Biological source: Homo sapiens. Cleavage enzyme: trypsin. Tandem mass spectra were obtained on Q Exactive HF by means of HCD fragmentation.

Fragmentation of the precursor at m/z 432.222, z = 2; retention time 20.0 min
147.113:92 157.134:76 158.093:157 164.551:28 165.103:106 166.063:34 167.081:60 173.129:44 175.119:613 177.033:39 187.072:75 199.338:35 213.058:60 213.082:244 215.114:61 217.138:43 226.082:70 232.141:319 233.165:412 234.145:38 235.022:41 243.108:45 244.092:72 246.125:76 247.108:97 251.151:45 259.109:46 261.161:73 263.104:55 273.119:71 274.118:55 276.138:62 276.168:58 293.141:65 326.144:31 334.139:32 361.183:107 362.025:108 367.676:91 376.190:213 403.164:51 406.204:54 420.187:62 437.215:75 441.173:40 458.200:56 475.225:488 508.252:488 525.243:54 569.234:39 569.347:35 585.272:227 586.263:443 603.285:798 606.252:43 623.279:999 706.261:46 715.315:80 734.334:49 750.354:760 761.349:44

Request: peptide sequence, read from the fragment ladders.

Precursor m/z 432.222, charge 2+, neutral mass 862.429 Da.

y series, reading in from the C-terminus, initial value water plus a proton (19.018):
y1 175.119: +156.101 = R
y2 232.141: +57.022 = G
y3 361.183: +129.042 = E
y4 475.225: +114.042 = N
y5 603.285: +128.060 = Q
y6 750.354: +147.069 = F
Remaining mass between the last y ion and MH+: 113.08 = L/I

With a calculated mass of 862.430 Da, IFQNEGR is the matched peptide. These steps cannot tell L from I.

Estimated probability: 0.99
Peak annotations:
y1	175.12
y2	232.14
y3	361.18
y4	475.23
y5	603.29
y6	750.35
b2	261.16
y1-NH3	158.09
y2-NH3	215.11
y4-NH3	458.20
y5-H2O	585.27
y5-NH3	586.26
y5-H2O++	293.14
a2	233.17
internal EG	187.07
internal NE-H2O	226.08
internal QN	243.11
internal NE	244.09